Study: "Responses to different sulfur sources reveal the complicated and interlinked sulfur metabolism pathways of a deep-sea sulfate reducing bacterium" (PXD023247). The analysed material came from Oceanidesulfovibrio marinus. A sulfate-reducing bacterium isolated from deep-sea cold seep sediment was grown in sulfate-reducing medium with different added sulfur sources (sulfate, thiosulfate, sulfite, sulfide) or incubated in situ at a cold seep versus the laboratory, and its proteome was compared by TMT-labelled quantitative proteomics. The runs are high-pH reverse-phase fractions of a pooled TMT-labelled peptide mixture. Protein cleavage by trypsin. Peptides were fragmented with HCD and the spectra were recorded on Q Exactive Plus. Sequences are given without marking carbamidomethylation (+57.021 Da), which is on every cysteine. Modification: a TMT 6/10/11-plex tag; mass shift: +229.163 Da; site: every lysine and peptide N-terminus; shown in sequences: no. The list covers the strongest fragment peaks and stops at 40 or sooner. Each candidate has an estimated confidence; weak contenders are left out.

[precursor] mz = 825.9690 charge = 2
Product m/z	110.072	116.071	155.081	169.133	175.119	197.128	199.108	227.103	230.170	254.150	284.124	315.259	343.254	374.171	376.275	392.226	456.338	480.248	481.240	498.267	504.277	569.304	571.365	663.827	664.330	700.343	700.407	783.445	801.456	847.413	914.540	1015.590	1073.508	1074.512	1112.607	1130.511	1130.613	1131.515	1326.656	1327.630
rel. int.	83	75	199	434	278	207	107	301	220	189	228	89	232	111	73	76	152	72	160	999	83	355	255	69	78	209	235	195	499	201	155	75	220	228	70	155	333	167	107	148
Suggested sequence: LLYSVVQDVTER, very likely, 90%
Molecular formula: C71[13C]4H124N17[15N]O23; Error: +2.6 ppm; Matched intensity: 18%; Bond coverage: 4 of 11; Order not shown by the fragments: Y3-D8, V9-E11
Marked peaks: 1130.613 b8-NH3, 175.119 y1, 343.254 b1, 230.170 intact tag, 456.338 b2, 315.259 a1, 504.277 y4, 1015.590 b7-NH3